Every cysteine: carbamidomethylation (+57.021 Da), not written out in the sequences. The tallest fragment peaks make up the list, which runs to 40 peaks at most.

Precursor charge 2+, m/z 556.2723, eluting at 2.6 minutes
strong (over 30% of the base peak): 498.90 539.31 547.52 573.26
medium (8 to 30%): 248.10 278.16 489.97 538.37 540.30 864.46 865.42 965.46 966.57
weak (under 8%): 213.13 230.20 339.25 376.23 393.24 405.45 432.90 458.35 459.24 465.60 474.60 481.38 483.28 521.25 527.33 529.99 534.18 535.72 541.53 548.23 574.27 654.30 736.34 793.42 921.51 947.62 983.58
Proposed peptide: DSVRDYQTK
Reliability: 99%
Chemical formula: C46H74N14O18; Calculated monoisotopic mass: 1110.5306 Da; Share of listed intensity explained: 81%; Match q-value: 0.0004; Precursor neutral mass: 1110.530 Da
Identified fragments: y_2-H2O = 230.20, y_2 = 248.10, b_5-H2O(2+) = 278.16, y_3 = 376.23, b_4 = 458.35, b_4 isotope = 459.24, y_8-H2O(2+) = 489.97, y_8(2+) = 498.90, y_4-H2O = 521.25, y_4 = 539.31, y_4 isotope = 540.30, parent-H2O(2+) = 547.52, b_5 = 573.26, b_5 isotope = 574.27, y_5 = 654.30, b_6 = 736.34, y_6-NH3 = 793.42, b_7 = 864.46, b_7 isotope = 865.42, b_8 = 965.46, b_8 isotope = 966.57

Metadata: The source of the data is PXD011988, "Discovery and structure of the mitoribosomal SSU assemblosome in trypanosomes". Source organism: Trypanosoma brucei brucei TREU927. Experimental condition: strain: TREU927; material: affinity-purified mitoribosomal small subunit assembly intermediate. Proteolytic enzyme: trypsin. Acquisition was done on LTQ Orbitrap Elite. Fragment m/z values are accurate only to about 0.5.